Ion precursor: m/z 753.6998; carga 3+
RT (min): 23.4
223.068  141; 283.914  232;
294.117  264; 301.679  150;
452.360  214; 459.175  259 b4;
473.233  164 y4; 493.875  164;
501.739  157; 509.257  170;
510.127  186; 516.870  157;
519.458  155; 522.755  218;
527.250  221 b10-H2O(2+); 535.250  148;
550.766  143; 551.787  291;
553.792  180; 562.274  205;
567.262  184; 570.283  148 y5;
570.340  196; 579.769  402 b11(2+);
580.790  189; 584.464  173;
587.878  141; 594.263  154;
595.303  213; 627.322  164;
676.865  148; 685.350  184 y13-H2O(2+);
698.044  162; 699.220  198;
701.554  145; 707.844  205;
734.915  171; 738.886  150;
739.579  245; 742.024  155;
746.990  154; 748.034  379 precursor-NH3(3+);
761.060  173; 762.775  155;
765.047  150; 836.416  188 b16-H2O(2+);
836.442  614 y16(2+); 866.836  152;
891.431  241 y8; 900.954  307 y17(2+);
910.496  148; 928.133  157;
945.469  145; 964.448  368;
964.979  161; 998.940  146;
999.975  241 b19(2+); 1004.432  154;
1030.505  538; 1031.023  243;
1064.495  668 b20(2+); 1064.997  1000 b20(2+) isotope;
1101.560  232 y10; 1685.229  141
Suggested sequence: AEEEEGVQKASPLPHSPPDEL - probable, 90%
PTMs: none; Molecular formula: C97H151N25O37; Precursor mass error: +3.2 ppm; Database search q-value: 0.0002; Protein match: Protein canopy homolog 3 (Cnpy3, Q9DAU1); Residues: 256-276; Order taken from the database: A1-E4, G6-S11, P12-L13, P14-S16, P18-D19

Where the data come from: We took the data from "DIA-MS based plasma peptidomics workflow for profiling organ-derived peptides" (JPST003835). Organism of origin: Mus musculus. Sample details: material: pancreas; extract: endogenous peptide extract. Digestion enzyme: none used. Run on timsTOF HT.